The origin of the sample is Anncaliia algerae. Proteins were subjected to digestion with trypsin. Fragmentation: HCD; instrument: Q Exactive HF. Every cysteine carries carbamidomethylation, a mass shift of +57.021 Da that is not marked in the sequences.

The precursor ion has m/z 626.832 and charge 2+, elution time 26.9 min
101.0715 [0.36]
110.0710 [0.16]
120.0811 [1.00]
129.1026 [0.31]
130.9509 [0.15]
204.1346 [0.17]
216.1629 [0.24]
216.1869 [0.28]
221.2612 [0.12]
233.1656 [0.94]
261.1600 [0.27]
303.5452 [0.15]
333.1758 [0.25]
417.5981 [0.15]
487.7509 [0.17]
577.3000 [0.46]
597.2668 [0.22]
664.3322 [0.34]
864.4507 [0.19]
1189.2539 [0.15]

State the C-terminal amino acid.
K, lysine.

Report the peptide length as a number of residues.
11 amino acid residues.

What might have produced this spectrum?
FIQSISPFEGK
ID confidence: very strong
Also possible: none close

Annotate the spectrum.
204.1346 = y2 | 333.1758 = y3 | 577.3000 = y5 | 664.3322 = y6 | 864.4507 = y8 | 261.1600 = b2 | 129.1026 = y1-H2O | 487.7509 = y9-H2O(2+) | 233.1656 = a2 | 101.0715 = immonium Q | 120.0811 = immonium F

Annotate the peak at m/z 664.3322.
It is y6 at m/z 664.3322: the last 6 residues (SPFEGK), charge 1+.

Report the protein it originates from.
Uncharacterized protein (H312_01141, A0A059F335), residues 231 to 241.

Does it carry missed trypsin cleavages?
None present.

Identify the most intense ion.
The ion at m/z 120.0811 is immonium F, corresponding to the immonium ion of phenylalanine.